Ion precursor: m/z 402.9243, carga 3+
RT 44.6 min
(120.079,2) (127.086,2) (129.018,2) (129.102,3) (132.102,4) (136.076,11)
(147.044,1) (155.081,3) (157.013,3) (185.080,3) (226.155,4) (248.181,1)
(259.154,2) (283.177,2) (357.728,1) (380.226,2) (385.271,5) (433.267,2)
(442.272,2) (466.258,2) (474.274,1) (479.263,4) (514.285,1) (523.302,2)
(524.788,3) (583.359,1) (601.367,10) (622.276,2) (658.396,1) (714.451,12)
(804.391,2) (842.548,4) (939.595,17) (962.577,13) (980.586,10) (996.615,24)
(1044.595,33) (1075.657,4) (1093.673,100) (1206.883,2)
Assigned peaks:
mz,ion
132.102,y1
601.367,y5
714.451,y6
357.728,y6 2+
842.548,y7
939.595,y8
996.615,y9
1093.673,y10
1075.657,b10
583.359,y5-H2O
127.086,int PG-CO
155.081,int PG
226.155,int PK
283.177,int GPK
First choice: LPGPKIARLEL
Chance of being right: 0.99
Modifications: none; Calculated monoisotopic mass: 1205.7496 Da; Precursor mass error: +1.2 ppm; Matched intensity: 62%; Protein match: BBSome complex member BBS7 (BBS7, Q8IWZ6); Protein positions: 61-71

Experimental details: Material from Homo sapiens was analysed. Recorded for this sample: strain: C1R.B*07:02; material: B-lymphoblastoid cells; genotype: transfected with HLA-B*07:02; treatment: uninfected; extract: HLA class I peptides immunopurified with W6/32 antibody; fraction: pool 4. The experiment did not involve protease digestion of the sample. Note that the instrument was Q Exactive.